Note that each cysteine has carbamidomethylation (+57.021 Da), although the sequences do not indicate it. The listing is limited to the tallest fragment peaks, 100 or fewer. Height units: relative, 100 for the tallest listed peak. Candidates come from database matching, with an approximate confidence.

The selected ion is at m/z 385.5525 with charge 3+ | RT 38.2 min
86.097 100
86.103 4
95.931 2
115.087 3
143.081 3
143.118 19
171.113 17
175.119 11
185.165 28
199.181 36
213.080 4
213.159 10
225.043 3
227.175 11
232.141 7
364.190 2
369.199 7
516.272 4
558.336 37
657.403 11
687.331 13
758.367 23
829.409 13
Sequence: IIVAAGNFHGR, 99%
Elemental formula: C52H83N17O13
Cleavages seen: 8 of 10
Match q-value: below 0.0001
Precursor neutral mass: 1153.636 Da
Residues whose order the peaks leave open: G6-N7
Ions assigned:
86.097	imm L/I
115.087	AA-CO internal
143.081	AA internal
143.118	VA-CO internal
171.113	VA internal
175.119	y1
185.165	IV-CO internal
199.181	a2
213.159	IV internal
227.175	b2
232.141	y2
369.199	y3
516.272	y4
687.331	y6
758.367	y7
829.409	y8

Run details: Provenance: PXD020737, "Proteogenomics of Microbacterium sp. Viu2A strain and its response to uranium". The material is from Microbacterium sp. Conditions of this sample: strain: Viu2A. The digest was prepared with trypsin. Instrument = Q Exactive HF.